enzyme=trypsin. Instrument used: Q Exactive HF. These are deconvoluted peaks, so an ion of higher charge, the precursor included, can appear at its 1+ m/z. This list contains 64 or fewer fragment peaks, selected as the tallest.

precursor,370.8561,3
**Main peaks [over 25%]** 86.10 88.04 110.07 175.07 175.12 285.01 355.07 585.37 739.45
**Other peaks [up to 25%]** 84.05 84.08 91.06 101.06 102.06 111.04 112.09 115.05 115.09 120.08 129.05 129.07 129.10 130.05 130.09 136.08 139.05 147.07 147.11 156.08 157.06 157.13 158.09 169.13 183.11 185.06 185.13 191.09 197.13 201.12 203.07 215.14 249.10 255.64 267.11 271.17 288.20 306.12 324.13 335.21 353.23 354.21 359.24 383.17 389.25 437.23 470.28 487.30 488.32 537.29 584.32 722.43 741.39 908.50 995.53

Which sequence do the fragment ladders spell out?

The precursor at m/z 370.8561 with charge 3+ has a neutral mass of 1109.546 Da.

Take water plus a proton (19.018) as the start and read the y series from the C-terminus:
y1 175.12: +156.10 = R
y2 288.20: +113.08 = L/I
y3 389.25: +101.05 = T
y4 488.32: +99.07 = V
y5 585.37: +97.05 = P
y6 722.43: +137.06 = H
y ion 908.50: +186.07 = a gap consistent with W, or A + D, or E + G
y ion 995.53: +87.03 = S
Last y -> MH+ (whole peptide): 115.02 = D

Sequence with mass gaps: DS{186.07}HPVTLR. Leu and Ile weigh the same, so both are written L.

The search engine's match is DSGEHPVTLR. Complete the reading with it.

186.07 Da is GE, whose residues add up to 186.064.
Whole peptide: calculated 1109.547 Da, measured 1109.546.

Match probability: 0.99
Fragment ions: 175.12 (y1), 288.20 (y2), 389.25 (y3), 488.32 (y4), 585.37 (y5), 722.43 (y6), 908.50 (y8), 995.53 (y9), 203.07 (b2), 158.09 (y1-NH3), 185.06 (b2-H2O), 88.04 (a1), 175.07 (a2), 169.13 (int(PV-CO)), 183.11 (int(VT-H2O)), 197.13 (int(PV)), 201.12 (int(VT)), 215.14 (int(TL)), 249.10 (int(EH-H2O)), 267.11 (int(EH)), 306.12 (int(GEH-H2O)), 324.13 (int(GEH)), 84.05 (immonium E-H2O), 86.10 (immonium L/I), 102.06 (immonium E), 110.07 (immonium H), 112.09 (immonium R-NH3)